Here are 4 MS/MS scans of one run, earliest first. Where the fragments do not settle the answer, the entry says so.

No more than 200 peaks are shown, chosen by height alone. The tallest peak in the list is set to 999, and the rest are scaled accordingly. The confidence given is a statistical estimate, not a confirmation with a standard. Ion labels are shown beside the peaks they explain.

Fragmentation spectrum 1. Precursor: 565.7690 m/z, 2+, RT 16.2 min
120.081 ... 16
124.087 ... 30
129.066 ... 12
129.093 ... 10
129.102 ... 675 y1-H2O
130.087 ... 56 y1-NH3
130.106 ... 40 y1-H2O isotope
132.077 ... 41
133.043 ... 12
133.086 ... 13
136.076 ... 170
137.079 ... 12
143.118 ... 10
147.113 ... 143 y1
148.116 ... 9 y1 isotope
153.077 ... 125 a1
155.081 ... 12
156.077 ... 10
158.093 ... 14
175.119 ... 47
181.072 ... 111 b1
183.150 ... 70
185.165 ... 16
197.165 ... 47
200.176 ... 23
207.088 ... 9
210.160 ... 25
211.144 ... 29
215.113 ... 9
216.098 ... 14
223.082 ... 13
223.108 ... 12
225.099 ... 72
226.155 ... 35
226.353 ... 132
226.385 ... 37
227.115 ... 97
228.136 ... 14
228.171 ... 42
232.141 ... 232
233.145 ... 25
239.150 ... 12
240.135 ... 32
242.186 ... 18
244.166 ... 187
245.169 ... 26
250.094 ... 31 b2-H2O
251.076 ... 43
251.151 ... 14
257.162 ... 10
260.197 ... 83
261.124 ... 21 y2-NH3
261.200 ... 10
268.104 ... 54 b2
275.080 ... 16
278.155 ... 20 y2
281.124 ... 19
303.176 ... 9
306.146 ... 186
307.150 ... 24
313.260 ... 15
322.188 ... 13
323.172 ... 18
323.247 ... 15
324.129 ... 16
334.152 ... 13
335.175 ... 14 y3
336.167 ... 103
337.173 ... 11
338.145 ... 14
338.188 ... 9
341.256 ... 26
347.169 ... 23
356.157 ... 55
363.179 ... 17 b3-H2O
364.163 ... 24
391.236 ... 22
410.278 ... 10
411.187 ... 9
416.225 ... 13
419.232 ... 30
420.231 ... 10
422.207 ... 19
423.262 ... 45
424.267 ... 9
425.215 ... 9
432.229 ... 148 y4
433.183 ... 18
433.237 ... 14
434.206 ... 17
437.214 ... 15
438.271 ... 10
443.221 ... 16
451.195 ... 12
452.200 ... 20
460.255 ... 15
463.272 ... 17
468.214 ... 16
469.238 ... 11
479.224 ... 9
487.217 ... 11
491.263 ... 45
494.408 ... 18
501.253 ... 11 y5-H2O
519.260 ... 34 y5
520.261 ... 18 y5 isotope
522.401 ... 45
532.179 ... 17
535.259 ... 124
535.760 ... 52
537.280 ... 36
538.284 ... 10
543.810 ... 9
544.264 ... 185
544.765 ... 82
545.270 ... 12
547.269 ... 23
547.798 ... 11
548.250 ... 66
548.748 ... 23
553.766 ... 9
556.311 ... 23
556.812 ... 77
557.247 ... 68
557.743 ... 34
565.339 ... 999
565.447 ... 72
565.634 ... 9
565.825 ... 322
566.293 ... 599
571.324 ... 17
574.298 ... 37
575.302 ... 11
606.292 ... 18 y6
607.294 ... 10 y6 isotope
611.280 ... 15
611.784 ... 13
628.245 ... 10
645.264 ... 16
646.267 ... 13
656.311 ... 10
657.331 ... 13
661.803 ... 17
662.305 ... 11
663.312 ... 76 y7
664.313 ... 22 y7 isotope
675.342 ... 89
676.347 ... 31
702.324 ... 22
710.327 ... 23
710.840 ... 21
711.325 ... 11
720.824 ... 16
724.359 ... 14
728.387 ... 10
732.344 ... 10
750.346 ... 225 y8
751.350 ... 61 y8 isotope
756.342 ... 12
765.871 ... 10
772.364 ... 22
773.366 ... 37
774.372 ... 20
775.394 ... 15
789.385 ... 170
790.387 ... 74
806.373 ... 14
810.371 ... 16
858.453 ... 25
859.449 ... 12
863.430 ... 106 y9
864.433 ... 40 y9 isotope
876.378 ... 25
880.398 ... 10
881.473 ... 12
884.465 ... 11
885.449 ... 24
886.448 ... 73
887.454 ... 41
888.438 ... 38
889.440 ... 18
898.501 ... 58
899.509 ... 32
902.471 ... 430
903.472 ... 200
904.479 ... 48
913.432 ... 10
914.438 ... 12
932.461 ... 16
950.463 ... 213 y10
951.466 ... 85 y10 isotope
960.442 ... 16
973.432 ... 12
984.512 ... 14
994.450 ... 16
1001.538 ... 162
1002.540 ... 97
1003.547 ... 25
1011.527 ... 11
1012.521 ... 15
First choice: (+43.01)-HSLSGSSPGMK
Match probability: 0.90
Other possibilities: none found
Modified residues: carbamylation on the N-terminus | Calculated monoisotopic mass: 1129.5186 Da | Precursor mass error: +4.3 ppm | Matched intensity: 23%

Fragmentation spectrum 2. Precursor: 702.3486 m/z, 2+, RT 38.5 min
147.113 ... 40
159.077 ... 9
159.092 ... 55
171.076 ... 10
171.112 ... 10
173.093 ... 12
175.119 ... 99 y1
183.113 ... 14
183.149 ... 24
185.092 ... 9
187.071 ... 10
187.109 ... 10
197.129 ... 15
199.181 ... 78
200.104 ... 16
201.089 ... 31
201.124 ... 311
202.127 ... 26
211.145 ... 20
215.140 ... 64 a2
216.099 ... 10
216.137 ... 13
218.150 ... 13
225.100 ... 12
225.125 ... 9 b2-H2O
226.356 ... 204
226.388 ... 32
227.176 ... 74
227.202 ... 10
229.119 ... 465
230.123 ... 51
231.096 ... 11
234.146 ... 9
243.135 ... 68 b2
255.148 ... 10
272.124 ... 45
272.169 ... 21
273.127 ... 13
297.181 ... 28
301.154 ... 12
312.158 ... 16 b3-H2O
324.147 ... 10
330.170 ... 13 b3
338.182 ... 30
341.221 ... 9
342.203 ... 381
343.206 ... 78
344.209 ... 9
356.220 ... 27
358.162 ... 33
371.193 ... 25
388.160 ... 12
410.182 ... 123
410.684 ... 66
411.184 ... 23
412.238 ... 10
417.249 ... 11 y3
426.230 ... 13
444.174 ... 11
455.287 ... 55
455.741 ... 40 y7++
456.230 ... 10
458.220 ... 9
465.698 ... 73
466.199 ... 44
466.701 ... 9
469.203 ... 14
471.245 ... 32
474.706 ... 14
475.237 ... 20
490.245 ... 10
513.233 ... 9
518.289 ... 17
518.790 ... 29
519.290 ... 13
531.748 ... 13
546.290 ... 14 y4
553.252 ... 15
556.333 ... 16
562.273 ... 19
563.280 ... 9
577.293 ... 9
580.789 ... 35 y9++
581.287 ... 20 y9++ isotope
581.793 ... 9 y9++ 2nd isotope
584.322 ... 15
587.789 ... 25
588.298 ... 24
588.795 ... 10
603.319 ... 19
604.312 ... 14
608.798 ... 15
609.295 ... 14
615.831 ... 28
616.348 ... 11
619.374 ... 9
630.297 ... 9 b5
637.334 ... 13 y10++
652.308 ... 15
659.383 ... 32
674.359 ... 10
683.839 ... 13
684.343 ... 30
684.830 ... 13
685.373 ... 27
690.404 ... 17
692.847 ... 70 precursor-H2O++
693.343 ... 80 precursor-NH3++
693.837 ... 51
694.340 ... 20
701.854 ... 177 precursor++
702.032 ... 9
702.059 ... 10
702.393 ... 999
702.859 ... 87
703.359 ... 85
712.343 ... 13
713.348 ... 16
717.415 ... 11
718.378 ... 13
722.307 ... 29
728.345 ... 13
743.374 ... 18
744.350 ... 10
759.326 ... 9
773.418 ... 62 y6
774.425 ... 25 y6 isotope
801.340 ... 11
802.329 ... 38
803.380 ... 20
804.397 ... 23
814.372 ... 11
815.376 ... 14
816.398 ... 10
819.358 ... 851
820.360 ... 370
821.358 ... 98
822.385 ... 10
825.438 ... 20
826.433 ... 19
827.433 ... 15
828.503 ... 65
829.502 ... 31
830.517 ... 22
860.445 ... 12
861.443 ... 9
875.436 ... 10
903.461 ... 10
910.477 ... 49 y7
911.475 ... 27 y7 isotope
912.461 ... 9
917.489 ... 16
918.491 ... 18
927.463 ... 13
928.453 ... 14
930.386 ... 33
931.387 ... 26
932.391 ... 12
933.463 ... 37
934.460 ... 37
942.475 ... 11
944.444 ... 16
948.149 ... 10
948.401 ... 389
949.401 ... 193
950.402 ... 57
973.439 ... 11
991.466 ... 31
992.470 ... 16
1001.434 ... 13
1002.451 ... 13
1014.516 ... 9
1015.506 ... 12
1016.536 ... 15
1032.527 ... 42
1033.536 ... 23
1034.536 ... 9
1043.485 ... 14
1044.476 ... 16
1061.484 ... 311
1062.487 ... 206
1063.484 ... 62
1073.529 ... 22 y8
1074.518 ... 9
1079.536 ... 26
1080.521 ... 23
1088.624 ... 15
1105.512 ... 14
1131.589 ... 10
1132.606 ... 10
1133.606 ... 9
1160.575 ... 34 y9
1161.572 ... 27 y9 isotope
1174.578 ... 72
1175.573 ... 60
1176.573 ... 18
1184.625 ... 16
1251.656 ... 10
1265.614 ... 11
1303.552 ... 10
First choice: ELSYHNLELER via the M+1 peak
Match probability: 0.80
Other possibilities: none found

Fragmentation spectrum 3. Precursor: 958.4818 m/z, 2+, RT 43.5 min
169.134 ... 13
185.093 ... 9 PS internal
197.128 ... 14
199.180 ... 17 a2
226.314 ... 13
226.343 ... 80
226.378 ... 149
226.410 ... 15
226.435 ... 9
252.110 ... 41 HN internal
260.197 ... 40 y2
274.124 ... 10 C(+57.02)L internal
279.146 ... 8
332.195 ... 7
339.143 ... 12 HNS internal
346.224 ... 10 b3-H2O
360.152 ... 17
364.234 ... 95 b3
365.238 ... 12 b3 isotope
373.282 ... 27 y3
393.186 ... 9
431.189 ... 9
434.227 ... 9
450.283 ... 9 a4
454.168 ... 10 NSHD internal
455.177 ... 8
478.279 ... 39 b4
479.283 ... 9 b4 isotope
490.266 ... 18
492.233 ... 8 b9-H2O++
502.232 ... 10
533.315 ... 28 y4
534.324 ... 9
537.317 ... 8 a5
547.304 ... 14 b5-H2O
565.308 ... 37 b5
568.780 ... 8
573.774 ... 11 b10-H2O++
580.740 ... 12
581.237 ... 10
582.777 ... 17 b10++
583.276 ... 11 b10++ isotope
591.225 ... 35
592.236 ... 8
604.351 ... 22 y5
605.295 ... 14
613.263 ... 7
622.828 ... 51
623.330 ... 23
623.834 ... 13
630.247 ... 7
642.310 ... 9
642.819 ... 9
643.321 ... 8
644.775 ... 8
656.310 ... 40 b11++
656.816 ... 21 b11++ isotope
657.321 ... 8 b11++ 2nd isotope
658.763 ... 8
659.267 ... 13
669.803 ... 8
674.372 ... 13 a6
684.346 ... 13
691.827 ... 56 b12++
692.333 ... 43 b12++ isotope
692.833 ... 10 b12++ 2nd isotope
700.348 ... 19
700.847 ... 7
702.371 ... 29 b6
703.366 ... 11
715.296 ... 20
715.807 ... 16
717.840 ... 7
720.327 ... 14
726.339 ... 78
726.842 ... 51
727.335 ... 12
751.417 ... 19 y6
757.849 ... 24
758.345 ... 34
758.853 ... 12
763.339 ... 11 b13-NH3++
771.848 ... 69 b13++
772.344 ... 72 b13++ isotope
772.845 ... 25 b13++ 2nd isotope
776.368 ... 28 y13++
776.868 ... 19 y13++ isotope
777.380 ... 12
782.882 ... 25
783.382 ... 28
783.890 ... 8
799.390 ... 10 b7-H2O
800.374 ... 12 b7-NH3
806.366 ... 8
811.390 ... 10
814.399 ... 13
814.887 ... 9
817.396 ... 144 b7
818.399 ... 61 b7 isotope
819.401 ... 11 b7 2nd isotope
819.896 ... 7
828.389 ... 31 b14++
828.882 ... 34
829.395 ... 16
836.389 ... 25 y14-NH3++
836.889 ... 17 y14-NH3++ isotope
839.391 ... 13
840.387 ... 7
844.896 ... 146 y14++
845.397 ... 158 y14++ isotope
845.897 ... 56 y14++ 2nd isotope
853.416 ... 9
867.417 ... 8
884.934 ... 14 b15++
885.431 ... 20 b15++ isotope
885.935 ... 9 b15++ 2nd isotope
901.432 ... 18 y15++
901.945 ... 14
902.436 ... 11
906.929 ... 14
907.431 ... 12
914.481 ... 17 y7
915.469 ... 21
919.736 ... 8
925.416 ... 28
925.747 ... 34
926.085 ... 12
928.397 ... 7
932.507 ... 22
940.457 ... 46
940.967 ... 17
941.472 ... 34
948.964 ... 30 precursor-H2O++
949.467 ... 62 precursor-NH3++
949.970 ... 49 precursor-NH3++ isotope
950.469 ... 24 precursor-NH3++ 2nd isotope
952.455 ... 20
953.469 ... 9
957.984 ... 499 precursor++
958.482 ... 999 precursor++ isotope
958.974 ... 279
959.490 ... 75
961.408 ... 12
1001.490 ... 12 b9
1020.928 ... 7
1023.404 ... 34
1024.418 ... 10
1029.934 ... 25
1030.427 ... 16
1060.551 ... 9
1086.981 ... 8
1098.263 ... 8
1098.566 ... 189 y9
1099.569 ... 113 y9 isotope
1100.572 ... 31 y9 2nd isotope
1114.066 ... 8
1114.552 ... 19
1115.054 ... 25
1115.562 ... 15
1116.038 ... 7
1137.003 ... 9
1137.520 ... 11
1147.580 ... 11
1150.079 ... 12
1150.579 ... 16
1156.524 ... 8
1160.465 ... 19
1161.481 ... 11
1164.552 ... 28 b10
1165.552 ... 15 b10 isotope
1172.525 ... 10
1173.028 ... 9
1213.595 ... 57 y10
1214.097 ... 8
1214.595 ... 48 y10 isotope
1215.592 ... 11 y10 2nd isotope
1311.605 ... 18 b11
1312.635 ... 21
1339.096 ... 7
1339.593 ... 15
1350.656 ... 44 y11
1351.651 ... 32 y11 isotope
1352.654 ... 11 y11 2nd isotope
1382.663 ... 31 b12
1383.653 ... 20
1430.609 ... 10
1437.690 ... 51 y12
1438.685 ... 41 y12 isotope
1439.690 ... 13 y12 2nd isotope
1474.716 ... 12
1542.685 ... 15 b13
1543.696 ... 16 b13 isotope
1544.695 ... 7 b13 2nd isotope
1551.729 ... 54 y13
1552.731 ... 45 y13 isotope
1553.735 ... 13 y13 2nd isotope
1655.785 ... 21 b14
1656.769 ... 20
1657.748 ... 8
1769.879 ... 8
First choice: LIHNSHDPSYFAC(+57.02)LIK via the M+1 peak
Match probability: 0.99
Other possibilities: none found
Modified residues: carbamidomethylation on C13 | Calculated monoisotopic mass: 1913.9458 Da | Matched intensity: 65%

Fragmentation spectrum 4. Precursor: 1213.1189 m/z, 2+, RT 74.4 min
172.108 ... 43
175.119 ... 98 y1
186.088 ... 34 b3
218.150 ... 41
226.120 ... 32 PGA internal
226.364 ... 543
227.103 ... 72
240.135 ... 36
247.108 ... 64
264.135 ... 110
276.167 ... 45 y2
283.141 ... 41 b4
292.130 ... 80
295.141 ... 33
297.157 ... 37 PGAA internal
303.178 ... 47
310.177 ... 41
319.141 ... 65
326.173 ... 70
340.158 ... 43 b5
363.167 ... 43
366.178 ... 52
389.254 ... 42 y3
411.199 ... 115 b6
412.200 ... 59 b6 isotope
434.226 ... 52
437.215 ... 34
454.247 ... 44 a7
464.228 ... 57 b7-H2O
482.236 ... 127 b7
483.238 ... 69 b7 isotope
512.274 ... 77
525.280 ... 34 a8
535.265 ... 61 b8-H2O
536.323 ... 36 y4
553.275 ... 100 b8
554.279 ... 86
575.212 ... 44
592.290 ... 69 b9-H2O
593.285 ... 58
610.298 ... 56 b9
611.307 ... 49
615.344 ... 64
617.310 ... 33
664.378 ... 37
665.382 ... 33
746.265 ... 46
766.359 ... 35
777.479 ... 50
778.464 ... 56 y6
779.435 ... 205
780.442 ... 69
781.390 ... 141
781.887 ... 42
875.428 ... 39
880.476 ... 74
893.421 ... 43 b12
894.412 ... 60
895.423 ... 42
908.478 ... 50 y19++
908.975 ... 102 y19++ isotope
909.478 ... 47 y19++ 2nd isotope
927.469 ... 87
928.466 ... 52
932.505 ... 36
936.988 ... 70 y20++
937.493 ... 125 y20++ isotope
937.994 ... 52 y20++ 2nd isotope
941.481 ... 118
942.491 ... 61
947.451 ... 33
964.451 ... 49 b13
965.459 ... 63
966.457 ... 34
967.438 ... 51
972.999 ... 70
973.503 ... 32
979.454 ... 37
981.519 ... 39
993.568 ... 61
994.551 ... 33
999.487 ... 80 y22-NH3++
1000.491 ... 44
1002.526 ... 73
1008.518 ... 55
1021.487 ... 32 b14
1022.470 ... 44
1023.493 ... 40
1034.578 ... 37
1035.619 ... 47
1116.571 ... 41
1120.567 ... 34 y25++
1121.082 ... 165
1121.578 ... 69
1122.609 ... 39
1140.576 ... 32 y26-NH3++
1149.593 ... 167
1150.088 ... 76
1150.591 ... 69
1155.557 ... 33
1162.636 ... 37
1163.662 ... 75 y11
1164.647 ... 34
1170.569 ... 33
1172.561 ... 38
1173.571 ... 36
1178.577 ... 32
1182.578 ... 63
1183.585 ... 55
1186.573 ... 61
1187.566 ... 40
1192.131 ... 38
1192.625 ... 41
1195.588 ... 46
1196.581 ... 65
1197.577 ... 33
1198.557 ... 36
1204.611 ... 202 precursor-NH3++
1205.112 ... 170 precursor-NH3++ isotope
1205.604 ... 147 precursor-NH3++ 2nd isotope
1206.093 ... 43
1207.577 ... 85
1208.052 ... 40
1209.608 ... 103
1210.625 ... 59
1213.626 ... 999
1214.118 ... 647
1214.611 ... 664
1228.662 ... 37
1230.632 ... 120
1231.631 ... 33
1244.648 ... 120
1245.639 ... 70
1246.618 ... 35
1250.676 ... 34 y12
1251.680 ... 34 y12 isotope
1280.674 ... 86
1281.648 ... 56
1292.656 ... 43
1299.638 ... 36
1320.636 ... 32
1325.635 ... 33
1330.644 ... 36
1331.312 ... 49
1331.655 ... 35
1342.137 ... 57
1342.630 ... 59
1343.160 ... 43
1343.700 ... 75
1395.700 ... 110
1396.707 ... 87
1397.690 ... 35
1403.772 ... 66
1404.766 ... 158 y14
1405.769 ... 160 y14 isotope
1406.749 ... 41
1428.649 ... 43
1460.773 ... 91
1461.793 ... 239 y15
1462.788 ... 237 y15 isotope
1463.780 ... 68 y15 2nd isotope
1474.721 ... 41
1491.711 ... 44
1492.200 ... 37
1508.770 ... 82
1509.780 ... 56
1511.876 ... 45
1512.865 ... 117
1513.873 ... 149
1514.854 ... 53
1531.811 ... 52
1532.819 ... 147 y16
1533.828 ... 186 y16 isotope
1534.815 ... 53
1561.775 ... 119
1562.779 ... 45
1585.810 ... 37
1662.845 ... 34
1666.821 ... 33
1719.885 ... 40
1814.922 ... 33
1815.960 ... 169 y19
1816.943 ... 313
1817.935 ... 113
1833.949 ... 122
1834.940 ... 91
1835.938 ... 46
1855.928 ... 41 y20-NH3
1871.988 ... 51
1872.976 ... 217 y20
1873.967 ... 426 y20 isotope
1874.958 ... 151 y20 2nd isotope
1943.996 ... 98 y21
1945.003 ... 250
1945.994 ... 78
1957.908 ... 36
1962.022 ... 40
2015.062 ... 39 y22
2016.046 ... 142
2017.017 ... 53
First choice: AGGPGAAAGPGEAGPGSGAGTVLQ(+0.98)FLTR
Match probability: 0.85
Other possibilities: none found
Modified residues: deamidation on Q24 | Calculated monoisotopic mass: 2424.2034 Da | Precursor mass error: +8.2 ppm | Matched intensity: 30%

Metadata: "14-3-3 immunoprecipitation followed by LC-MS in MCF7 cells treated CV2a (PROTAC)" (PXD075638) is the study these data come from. Taxonomy: Homo sapiens. The study tests whether a molecular glue-based PROTAC (CV2a), linking a 14-3-3/ERα stabilizer to a VHL ligand, stabilizes the 14-3-3/ERα complex in cells. MCF7 cells were treated with vehicle (DMSO) or 10 µM CV2a for 6 or 24 h, and endogenous 14-3-3 was immunoprecipitated and its interactors were profiled by label-free LC-MS/MS. Pan-14-3-3 antibody immunoprecipitation from 1 mg lysate on protein A/G magnetic beads, on-bead trypsin digestion, C18 desalting; nanoLC C18 50 cm, 68 min gradient, Orbitrap Exploris 480, DDA HCD positive mode. Experimental condition: strain: MCF7; material: cells; extract: pan-14-3-3 immunoprecipitation. The peptides come from proteins digested with trypsin. How were the spectra acquired? On Orbitrap Exploris 480, using HCD.